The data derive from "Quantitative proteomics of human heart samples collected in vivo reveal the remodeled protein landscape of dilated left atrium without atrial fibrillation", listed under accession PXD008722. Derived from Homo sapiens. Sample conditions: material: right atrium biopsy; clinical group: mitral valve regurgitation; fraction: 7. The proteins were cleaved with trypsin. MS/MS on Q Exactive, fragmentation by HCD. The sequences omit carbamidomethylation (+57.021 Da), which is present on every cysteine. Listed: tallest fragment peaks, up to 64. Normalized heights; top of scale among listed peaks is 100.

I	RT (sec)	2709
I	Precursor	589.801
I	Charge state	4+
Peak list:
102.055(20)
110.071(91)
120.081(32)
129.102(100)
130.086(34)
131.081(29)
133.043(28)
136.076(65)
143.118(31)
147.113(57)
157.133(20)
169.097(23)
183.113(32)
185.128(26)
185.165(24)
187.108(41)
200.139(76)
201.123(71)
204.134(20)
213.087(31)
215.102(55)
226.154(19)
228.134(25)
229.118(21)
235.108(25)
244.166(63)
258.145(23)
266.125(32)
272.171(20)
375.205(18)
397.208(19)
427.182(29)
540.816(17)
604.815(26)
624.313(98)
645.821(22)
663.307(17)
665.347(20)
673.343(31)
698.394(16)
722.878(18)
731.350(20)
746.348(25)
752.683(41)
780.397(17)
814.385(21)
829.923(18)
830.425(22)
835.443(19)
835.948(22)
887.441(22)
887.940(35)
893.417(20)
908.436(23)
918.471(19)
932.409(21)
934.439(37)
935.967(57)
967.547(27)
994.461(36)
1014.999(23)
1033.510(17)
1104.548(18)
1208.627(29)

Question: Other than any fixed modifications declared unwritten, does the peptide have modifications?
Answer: No, there is none to report.

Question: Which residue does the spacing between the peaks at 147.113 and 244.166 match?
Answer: The residue matching the gap of 97.053 is proline (P), residue mass 97.053.

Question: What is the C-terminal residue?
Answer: Lysine, i.e. K.

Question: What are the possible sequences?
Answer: VDISAPDVDVHGPDWHLKMPK - confident

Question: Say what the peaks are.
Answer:
129.102: y1-H2O
624.313: y16+++
110.071: imm. H
244.166: y2
147.113: y1
935.967: y16++
215.102: b2
187.108: a2
887.940: y15++ isotope
130.086: y1-NH3
673.343: y11++
427.182: internal PDVD
1208.627: y10
604.815: y10++
1014.999: y18++
887.441: y15++
830.425: y14++ isotope
397.208: b4-H2O
226.154: y2-H2O
829.923: y14++
722.878: y12++
375.205: y3
663.307: internal PDVDVH
780.397: y13++